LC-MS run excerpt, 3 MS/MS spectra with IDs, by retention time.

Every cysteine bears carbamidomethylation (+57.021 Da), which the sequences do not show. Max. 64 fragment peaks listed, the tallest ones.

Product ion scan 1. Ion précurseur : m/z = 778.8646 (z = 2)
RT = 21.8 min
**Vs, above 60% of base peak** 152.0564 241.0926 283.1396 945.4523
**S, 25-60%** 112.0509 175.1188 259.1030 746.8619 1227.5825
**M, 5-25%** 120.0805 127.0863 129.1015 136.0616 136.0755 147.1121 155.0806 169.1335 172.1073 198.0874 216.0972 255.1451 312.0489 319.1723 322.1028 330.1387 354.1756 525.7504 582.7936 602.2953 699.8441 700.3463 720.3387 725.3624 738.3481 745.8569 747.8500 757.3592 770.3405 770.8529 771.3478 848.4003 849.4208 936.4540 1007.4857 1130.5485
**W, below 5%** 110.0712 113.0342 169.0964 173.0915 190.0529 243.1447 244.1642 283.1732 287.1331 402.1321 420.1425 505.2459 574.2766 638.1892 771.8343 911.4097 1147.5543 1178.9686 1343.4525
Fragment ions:
  175.12 y1 +R
  319.17 y3 +GS
  505.25 y4 +W
  720.34 y6 +SQ
  848.40 y8 +GA
  945.45 y9 +P
  1227.58 y12 +PGQ
  259.10 b2 +[+43.0058]-SQ
  330.14 b3 +A
  241.09 b2-H2O
  198.09 internal-GAS-H2O
  216.10 internal-GAS
  283.14 internal-PGQ
  287.13 internal-ASQ
  354.18 internal-QAPG
Top candidate: [+43.0058]-SQAPGQPGASQWGSR
Reliability: 0.99
Bonds covered: 8 of 14
Order taken from the database: S1-Q2, P4-Q6, G8-A9, S10-Q11, G13-S14

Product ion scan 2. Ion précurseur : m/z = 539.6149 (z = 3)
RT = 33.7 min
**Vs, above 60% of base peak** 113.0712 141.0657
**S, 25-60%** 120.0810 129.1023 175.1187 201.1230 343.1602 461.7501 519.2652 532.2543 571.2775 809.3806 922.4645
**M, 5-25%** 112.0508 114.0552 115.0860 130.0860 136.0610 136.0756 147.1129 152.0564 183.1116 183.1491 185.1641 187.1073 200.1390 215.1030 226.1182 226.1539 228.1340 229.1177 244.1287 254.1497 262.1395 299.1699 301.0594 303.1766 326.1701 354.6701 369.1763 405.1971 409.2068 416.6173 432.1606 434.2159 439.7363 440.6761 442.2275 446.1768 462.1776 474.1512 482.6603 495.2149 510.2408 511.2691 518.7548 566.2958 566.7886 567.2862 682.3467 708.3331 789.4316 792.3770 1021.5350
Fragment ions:
  175.12 y1 +R
  303.18 y2 +Q
  434.22 y3 +M
  571.28 y4 +H
  708.33 y5 +H
  354.67 y5^2
  809.38 y6 +T
  405.20 y6^2
  922.46 y7 +I
  1021.54 y8 +V
  511.27 y8^2
  682.35 y11^2 +DVQ
  141.07 b1 +[+43.0058]-P
  254.15 b2 +I
  369.18 b3 +D
  566.30 y9-H2O^2
  566.79 y9-NH3^2
  113.07 a1
  226.15 a2
  187.11 internal-DV-CO
  200.14 internal-VQ-CO
  201.12 internal-ID-CO
  215.10 internal-DV
  228.13 internal-VQ
  229.12 internal-ID
  343.16 internal-DVQ
  442.23 internal-DVQV
  567.29 y9-NH3^2 13C
Top candidate: [+43.0058]-PIDVQVITHHMQR
Reliability: 0.99
Bonds covered: 11 of 12
Order taken from the database: V4-Q5

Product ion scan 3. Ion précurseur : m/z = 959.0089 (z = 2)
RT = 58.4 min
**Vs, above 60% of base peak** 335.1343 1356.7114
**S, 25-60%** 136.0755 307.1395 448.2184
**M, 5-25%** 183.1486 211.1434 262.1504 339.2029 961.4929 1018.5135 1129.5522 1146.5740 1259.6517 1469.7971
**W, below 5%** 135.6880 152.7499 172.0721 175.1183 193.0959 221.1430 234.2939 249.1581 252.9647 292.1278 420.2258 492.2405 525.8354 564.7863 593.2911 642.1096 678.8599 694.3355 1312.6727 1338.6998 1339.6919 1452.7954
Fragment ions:
  175.12 y1 +R
  262.15 y2 +S
  492.24 y4 +TE
  593.29 y5 +T
  694.34 y6 +T
  961.49 y9 +PGL
  1018.51 y10 +G
  1146.57 y11 +Q
  1259.65 y12 +L
  1356.71 y13 +P
  678.86 y13^2
  1469.80 y14 +I
  172.07 b2 +[+43.0058]-AG
  335.13 b3 +Y
  448.22 b4 +I
  1129.55 y11-NH3
  564.79 y11-H2O^2
  1338.70 y13-H2O
  1339.69 y13-NH3
  307.14 a3
  420.23 a4
  183.15 internal-IP-CO
  211.14 internal-IP
  339.20 internal-PLQ
  136.08 Y immonium
Top candidate: [+43.0058]-AGYIIPLQGPGLTTTESR
Reliability: 0.99
Bonds covered: 13 of 17
Order taken from the database: A1-G2, P10-L12, T15-E16

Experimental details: Sample from Homo sapiens. The sample: material: lung tissue; clinical group: adjacent non-tumor lung; method: label-free LC-MS/MS, Q Exactive, basic reversed-phase fractionation; fraction: bRPLC fraction 05. The proteins underwent trypsin digestion. Note that fragmentation was by HCD.